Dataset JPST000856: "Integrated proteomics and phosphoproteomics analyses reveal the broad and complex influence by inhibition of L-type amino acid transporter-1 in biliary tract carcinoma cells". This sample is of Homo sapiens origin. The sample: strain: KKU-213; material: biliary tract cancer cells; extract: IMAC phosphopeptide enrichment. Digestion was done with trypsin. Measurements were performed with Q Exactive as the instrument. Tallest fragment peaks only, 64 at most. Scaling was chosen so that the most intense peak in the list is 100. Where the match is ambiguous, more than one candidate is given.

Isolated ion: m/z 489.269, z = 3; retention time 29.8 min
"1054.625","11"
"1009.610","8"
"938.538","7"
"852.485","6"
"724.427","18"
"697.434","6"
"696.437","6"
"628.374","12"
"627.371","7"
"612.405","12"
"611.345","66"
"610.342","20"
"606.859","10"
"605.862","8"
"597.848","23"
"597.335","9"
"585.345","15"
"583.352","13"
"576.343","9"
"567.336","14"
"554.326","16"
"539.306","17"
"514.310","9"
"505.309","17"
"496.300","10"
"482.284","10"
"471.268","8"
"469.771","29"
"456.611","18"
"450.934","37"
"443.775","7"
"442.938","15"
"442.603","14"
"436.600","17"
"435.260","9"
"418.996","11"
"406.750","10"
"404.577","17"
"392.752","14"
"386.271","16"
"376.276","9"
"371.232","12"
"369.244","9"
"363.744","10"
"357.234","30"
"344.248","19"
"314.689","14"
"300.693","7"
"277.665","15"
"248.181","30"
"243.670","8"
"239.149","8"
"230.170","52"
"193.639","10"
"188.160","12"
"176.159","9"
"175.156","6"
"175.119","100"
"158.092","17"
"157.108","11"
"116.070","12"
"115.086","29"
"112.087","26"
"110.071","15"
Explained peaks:
| m/z | ion |
|---|---|
| 175.119 | y_1 +R |
| 386.271 | b_1 +[TMT6plex]-R |
| 193.639 | b_1++ |
| 628.374 | b_4 +QGG |
| 314.689 | b_4++ |
| 371.232 | b_5++ +L |
| 406.750 | b_6++ +A |
| 435.260 | b_7++ +G |
| 157.108 | y_1-H2O |
| 158.092 | y_1-NH3 |
| 627.371 | y_6-H3PO4 |
| 554.326 | b_3-NH3 |
| 277.665 | b_3-NH3++ |
| 611.345 | b_4-NH3 |
| 724.427 | b_5-NH3 |
| 852.485 | b_7-NH3 |
| 938.538 | b_8-H3PO4 |
| 469.771 | b_8-H3PO4++ |
| 456.611 | precursor-H3PO4+++ |
| 112.087 | immonium R-NH3 |
| 230.170 | tag ion |
Candidate: [TMT6plex]-RQGGLAGS[Phospho]VRR
Certainty: 99%
Matched intensity: 45%
Bonds covered: 6 of 10
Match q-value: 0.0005
Species: Homo sapiens
Measured neutral mass: 1464.785 Da
Order taken from the database: Q2-G4, S8-R10